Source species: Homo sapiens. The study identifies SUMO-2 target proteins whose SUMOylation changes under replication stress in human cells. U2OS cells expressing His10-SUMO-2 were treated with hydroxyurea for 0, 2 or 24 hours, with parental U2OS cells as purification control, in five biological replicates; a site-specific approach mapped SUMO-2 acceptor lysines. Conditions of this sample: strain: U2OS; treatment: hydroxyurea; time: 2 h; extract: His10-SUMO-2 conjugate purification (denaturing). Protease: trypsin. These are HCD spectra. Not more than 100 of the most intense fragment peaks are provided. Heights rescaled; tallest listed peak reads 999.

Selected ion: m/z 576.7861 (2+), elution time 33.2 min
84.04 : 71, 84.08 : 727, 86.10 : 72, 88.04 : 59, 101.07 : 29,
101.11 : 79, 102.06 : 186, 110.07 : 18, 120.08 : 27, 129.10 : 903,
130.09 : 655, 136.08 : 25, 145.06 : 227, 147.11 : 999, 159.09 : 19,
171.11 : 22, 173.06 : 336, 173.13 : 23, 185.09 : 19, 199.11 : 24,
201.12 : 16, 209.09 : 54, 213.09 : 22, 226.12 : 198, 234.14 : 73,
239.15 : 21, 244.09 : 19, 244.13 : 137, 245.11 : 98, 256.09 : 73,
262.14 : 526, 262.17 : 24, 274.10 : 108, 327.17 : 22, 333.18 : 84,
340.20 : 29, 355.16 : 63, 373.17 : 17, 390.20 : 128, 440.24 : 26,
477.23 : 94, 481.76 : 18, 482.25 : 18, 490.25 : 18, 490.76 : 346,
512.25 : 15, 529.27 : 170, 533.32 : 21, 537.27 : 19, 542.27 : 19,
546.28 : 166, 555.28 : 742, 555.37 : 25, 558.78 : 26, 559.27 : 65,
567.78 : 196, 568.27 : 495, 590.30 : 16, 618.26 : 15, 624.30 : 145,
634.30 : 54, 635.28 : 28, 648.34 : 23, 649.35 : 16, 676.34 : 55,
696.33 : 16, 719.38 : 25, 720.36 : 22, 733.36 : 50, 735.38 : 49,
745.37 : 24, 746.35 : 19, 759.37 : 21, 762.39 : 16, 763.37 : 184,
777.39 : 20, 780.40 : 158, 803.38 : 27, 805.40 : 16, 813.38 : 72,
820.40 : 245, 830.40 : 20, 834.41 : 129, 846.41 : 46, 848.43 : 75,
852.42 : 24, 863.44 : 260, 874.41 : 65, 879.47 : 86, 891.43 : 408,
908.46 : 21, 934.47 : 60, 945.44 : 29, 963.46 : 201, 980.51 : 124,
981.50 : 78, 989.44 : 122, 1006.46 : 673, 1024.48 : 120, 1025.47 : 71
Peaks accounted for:
* 147.11 = y1+ +K
* 262.14 = y2+ +D
* 333.18 = y3+ +A
* 390.20 = y4+ +G
* 477.23 = y5+ +S
* 624.30 = y6+ +F
* 780.40 = y7+ +R
* 879.47 = y8+ +V
* 440.24 = y8++
* 980.51 = y9+ +T
* 490.76 = y9++
* 173.06 = b1+ +(carb)-E
* 274.10 = b2+ +T
* 373.17 = b3+ +V
* 529.27 = b4+ +R
* 676.34 = b5+ +F
* 763.37 = b6+ +S
* 820.40 = b7+ +G
* 891.43 = b8+ +A
* 1006.46 = b9+ +D
* 129.10 = y1-H2O+
* 130.09 = y1-NH3+
* 244.13 = y2-H2O+
* 245.11 = y2-NH3+
* 762.39 = y7-H2O+
* 481.76 = y9-H2O++
* 482.25 = y9-NH3++
* 256.09 = b2-H2O+
* 355.16 = b3-H2O+
* 745.37 = b6-H2O+
* 746.35 = b6-NH3+
* 874.41 = b8-NH3+
* 989.44 = b9-NH3+
* 145.06 = a1+
* 735.38 = a6+
* 863.44 = a8+
* 567.78 = precursor-H2O++
* 568.27 = precursor-NH3++
* 173.13 = int TV-CO
* 201.12 = int TV
* 244.09 = int GAD
* 84.04 = immonium E-H2O
* 84.08 = immonium K-NH3
* 88.04 = immonium D
* 101.11 = immonium K
* 102.06 = immonium E
* 120.08 = immonium F
Sequence: (carb)-ETVRFSGADK 99%
Modifications: carbamylation on the N-terminus | Theoretical neutral mass: 1151.5571 Da | Precursor mass error: +0.5 ppm | Protein: Zinc finger MYM-type protein 4 (ZMYM4, Q5VZL5) | Position in protein: 740-749 | Species: Homo sapiens